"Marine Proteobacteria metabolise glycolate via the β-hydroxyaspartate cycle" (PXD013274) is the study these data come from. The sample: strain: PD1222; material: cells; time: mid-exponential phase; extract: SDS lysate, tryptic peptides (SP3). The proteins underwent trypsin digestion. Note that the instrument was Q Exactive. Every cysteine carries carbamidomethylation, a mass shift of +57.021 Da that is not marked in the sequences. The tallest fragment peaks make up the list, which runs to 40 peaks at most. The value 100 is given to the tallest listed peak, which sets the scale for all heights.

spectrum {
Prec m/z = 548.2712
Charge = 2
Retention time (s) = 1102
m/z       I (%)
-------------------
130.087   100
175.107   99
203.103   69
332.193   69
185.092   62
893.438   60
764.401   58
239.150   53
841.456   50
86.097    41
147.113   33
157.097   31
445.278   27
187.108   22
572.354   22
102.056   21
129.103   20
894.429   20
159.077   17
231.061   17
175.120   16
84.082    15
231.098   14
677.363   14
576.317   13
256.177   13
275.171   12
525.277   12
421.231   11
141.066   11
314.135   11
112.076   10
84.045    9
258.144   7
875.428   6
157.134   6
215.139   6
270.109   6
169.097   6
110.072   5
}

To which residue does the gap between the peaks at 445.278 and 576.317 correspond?
Here the gap is 131.039, a match for methionine (M) with its residue mass of 131.040.

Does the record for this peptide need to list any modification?
No reportable modification.

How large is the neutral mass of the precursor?
That works out to 1094.528 Da: (m/z − 1.00728) × 2.

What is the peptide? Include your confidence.
- TTESTMIGQK	near certain, 99%

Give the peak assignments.
84.045: Imm-E-H2O | 84.082: Imm-K-NH3 | 86.097: Imm-L/I | 102.056: Imm-E | 129.103: y1-H2O | 130.087: y1-NH3 | 147.113: y1 | 175.107: a2 | 185.092: b2-H2O | 203.103: b2 | 231.098: internal-TE | 258.144: y2-NH3 | 275.171: y2 | 314.135: b3-H2O | 332.193: y3 | 445.278: y4 | 576.317: y5 | 677.363: y6 | 764.401: y7 | 875.428: y8-H2O | 893.438: y8

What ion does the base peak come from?
What appears at m/z 130.087 is y1-NH3, namely the last residue (K), charge 1+ after loss of ammonia.

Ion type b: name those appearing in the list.
b2.

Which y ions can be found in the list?
y1, y2, y3, y4, y5, y6, y7 and y8.

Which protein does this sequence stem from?
L-lactate dehydrogenase (Cytochrome) (Pden_4075, A1B9E7), residues 60 to 69.